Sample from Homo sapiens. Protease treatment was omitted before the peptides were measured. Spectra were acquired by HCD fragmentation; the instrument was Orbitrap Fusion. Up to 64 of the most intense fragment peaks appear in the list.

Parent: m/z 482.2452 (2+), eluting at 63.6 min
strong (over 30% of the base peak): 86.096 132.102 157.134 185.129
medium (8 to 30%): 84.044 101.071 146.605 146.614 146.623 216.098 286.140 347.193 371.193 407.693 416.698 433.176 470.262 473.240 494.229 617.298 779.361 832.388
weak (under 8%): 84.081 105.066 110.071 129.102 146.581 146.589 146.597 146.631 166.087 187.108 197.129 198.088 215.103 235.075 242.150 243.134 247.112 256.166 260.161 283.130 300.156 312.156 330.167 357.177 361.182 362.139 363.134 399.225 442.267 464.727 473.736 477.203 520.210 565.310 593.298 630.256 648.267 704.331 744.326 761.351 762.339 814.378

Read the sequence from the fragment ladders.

Neutral precursor mass: 962.476 Da, from m/z 482.2452 at charge 2+.

Here is the y series, read from the C-terminus and starting from water plus a proton (19.018):
y1 132.102: +113.084 = L/I
y2 260.161: +128.059 = Q
y3 347.193: +87.032 = S
y4 494.229: +147.036 = M(+15.99)
y5 593.298: +99.069 = V
y 779.361: +186.063 = a gap, perhaps W, or A + D, or E + G
Remainder from the last y ion to MH+: 184.12 = a gap, perhaps A + L/I

b series, reading in from the N-terminus, initial value a proton (1.007):
b2 185.129: +184.122 = a gap, perhaps A + L/I
b3 256.166: +71.037 = A
b4 371.193: +115.027 = D
b5 470.262: +99.069 = V
b6 617.298: +147.036 = M(+15.99)
b7 704.331: +87.033 = S
b8 832.388: +128.057 = Q
Between the last b ion and the whole peptide (MH+ - H2O): 113.08 = L/I

That gives [184.122 Da]ADVM[Oxidation]SQL; these steps do not settle the rest. L = Leu or Ile.

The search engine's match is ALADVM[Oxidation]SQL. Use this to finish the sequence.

184.122 = AL (calculated 184.121)
Whole peptide: calculated 962.474 Da, measured 962.476.

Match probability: 99%
Ion assignments:
  132.102 y1 +L
  260.161 y2 +Q
  347.193 y3 +S
  494.229 y4 +M[Oxidation]
  593.298 y5 +V
  779.361 y7 +AD
  185.129 b2 +AL
  256.166 b3 +A
  371.193 b4 +D
  470.262 b5 +V
  617.298 b6 +M[Oxidation]
  704.331 b7 +S
  832.388 b8 +Q
  242.150 y2-H2O
  243.134 y2-NH3
  330.167 y3-NH3
  477.203 y4-NH3
  761.351 y7-H2O
  762.339 y7-NH3
  814.378 b8-H2O
  157.134 a2
  442.267 a5
  473.240 p-H2O++
  473.736 p-NH3++
  187.108 int. DV-CO
  198.088 int. SQ-H2O
  215.103 int. DV
  216.098 int. SQ
  235.075 int. M[Oxidation]S
  247.112 int. VM[Oxidation]
  286.140 int. ADV
  300.156 int. LAD
  362.139 int. DVM[Oxidation]
  363.134 int. M[Oxidation]SQ
  399.225 int. LADV
  433.176 int. ADVM[Oxidation]
  84.044 Q-NH3 immonium
  86.096 L/I immonium
  101.071 Q immonium